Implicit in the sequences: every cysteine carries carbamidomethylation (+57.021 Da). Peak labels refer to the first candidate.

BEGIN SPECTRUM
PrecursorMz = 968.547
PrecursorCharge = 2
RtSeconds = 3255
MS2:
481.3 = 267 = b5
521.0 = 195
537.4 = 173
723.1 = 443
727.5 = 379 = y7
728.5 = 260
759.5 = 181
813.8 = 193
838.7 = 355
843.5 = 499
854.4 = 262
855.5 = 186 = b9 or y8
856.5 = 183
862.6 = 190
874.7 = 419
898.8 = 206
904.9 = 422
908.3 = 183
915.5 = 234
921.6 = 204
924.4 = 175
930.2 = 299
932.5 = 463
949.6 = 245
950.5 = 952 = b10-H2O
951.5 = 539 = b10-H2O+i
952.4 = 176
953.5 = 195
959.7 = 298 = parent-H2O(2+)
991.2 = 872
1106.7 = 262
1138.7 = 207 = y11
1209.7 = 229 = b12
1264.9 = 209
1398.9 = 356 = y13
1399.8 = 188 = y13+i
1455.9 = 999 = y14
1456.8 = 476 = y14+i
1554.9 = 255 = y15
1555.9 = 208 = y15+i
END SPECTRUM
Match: GPNIVGPYGLLQPIADALK
Match probability: 0.90
Modifications: none
Molecular formula: C90H146N22O25
Matched intensity: 42%
Bonds covered: 5 of 18
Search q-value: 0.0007
Order not shown by the fragments: G1-I4, P7-Y8, G9-Q12, P13-K19

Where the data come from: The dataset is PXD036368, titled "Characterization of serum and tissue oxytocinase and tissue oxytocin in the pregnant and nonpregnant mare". Sample origin: Equus caballus. Proteins were subjected to digestion with trypsin. Measured on Orbitrap Fusion. Expect fragment mass errors of up to 0.5 m/z.